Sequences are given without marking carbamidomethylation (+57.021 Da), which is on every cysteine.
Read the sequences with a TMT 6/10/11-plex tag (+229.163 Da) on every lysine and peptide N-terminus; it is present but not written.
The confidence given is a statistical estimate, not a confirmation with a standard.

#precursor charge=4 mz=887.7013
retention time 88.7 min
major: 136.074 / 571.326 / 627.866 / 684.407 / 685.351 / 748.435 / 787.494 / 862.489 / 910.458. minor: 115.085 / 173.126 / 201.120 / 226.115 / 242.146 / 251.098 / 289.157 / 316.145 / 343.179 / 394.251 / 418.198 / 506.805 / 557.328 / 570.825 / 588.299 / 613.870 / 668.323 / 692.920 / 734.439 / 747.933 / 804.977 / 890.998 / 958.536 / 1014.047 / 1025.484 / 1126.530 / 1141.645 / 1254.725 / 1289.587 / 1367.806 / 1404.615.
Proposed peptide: KAEPQELLQLDGYTVDYTDPQPGLEGGR
Estimated probability: 99%
Modified residues: only the fixed ones
Precursor mass error: -13.7 ppm
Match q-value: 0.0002
Observed mass: 3546.776 Da
What each peak is:
289.157	y(3)
418.198	y(4)
588.299	y(6)
685.351	y(7)
343.179	y(7)++
910.458	y(9)
1025.484	y(10)
1126.530	y(11)
1289.587	y(12)
1404.615	y(13)
787.494	b(3)
394.251	b(3)++
506.805	b(5)++
1141.645	b(6)
571.326	b(6)++
1254.725	b(7)
627.866	b(7)++
1367.806	b(8)
684.407	b(8)++
748.435	b(9)++
804.977	b(10)++
862.489	b(11)++
890.998	b(12)++
668.323	y(7)-NH3
1014.047	b(14)-H2O++
173.126	internal TV-CO
201.120	internal TV
226.115	internal PQ
242.146	internal LQ
316.145	internal TVD
136.074	imm(Y)

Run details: The origin of the sample is Mus musculus. Recorded for this sample: run type: fraction series; material: striatum; mixed conditions: vehicle + L-dopa and sitagliptin + L-dopa; fraction: fraction 03. Protease for the digest: trypsin. Instrument: Orbitrap Exploris 240; fragmentation: HCD.